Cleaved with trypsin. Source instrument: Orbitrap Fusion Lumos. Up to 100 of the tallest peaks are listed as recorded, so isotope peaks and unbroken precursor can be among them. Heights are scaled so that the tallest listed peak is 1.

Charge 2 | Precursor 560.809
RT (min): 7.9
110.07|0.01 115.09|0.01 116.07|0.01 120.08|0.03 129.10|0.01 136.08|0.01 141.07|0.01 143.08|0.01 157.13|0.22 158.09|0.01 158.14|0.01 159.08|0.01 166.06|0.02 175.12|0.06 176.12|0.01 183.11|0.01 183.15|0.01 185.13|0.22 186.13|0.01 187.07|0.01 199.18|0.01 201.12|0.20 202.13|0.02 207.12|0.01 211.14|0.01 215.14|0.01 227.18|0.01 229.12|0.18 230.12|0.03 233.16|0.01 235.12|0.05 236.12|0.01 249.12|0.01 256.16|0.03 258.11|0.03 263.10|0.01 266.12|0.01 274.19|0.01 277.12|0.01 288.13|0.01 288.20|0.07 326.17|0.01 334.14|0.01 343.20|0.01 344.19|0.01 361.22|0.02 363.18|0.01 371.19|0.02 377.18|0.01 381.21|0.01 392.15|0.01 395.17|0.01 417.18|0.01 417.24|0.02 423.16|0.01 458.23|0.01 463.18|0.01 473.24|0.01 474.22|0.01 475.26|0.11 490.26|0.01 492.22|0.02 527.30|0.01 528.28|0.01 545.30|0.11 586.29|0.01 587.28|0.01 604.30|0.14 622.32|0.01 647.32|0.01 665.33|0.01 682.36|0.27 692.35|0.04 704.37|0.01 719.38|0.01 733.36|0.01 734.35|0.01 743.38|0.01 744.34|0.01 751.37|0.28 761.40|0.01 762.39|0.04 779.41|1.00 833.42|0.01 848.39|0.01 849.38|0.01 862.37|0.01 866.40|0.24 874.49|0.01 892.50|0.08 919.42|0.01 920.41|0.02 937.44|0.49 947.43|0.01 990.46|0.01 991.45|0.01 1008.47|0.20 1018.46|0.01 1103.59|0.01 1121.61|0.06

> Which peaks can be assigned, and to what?
y1 at 175.12; y2 at 288.20; y3 at 417.24; y4 at 545.30; y5 at 682.36; y6 at 779.41; y7 at 892.50; b2 at 229.12; b6 at 704.37; b7 at 833.42; y1-NH3 at 158.09; y4-H2O at 527.30; y4-NH3 at 528.28; y5-NH3 at 665.33; y6-NH3 at 762.39; y6-H2O++ at 381.21; y7-H2O at 874.49; a2 at 201.12; internal-LP-CO at 183.15; internal-LL-CO at 199.18; internal-PH-CO at 207.12; internal-LP at 211.14; internal-LL at 227.18; internal-PH at 235.12; internal-QE at 258.11; internal-HQ at 266.12; internal-PHQ at 363.18; internal-QEL at 371.19; internal-HQE at 395.17; internal-PHQE at 492.22; immonium H at 110.07; y1 13C at 176.12; a2 13C at 202.13; b2 13C at 230.12; internal-PH 13C at 236.12

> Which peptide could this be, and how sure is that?
DLLPHQELR (99%)

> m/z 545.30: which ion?
The signal at m/z 545.30 corresponds to y4, namely the last 4 residues (QELR), charge 1+.

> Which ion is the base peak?
The annotation at m/z 779.41 is y6, which stands for the last 6 residues (PHQELR), charge 1+.